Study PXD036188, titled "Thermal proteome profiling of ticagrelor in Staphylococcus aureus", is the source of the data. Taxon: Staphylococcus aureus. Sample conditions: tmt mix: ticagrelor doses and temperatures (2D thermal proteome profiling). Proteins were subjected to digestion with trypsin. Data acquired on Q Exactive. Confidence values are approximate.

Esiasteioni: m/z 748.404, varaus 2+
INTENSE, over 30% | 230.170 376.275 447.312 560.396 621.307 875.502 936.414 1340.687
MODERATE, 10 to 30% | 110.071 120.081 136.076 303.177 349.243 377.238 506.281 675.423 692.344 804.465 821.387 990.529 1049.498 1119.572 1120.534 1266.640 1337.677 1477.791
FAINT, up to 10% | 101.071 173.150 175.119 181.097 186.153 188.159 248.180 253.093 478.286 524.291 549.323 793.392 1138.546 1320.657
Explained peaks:
ion	m/z
y_1	376.275
y_2	447.312
y_3	560.396
y_4	675.423
y_5	804.465
y_6	875.502
y_7	990.529
y_8	1119.572
b_1	377.238
b_2	506.281
b_3	621.307
b_4	692.344
b_5	821.387
b_6	936.414
b_7	1049.498
b_8	1120.534
a_1	349.243
a_2	478.286
a_5	793.392
Imm-F	120.081
whole tag	230.170
Candidate: (tmt)-FEDAEDIAK(tmt) (confident, 99%)
Modified residues: a TMT 6/10/11-plex tag on the N-terminus and a TMT 6/10/11-plex tag on K9; Elemental formula: C61[13C]8H108N12[15N]2O22; Calculated mass: 1494.7972 Da; Matched intensity: 76%; Bonds covered: 8 of 8; Measured neutral mass: 1494.793 Da; Order not fixed by the main ion series: none